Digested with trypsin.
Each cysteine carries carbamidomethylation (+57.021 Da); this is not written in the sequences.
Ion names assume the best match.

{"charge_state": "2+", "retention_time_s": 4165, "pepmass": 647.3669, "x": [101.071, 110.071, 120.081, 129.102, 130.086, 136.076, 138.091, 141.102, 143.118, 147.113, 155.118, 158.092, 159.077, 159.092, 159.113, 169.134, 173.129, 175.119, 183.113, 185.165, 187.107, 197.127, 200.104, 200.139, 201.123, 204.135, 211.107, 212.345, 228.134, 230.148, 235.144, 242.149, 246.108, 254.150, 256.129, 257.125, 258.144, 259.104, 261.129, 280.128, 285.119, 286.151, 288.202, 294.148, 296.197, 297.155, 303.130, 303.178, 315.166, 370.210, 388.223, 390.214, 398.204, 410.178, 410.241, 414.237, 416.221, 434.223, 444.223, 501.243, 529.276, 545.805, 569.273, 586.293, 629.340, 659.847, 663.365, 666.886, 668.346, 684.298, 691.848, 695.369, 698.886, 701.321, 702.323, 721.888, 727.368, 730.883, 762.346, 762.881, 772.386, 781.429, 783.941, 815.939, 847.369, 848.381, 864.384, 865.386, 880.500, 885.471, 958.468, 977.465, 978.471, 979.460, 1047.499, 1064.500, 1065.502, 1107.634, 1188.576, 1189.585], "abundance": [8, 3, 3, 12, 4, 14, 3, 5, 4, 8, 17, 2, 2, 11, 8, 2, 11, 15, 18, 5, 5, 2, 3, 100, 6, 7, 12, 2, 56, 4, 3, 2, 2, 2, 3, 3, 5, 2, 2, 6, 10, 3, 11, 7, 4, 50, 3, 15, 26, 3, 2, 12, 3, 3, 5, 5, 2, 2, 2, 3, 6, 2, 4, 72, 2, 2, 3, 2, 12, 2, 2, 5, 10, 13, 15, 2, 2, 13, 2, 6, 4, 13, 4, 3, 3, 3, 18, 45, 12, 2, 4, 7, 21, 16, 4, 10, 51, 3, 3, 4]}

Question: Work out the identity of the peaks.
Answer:
101.071 → Q immonium
110.071 → H immonium
158.092 → y1-NH3
159.113 → a2
175.119 → y1
187.107 → b2
288.202 → y2
297.155 → b3-H2O
315.166 → b3
414.237 → b4
545.805 → y10-NH3^2
668.346 → y6
781.429 → y7
880.500 → y8
1107.634 → y10

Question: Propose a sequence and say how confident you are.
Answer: SVQVVLGAHDLR
Reliability: 98%
Probably mixed in: NLSIYDGPEQR (2+, m/z 646.32): b2 228.134, y2 303.178, y4 529.276, y5 586.293, y6 701.321, y7 864.384, y8 977.465, y9 1064.500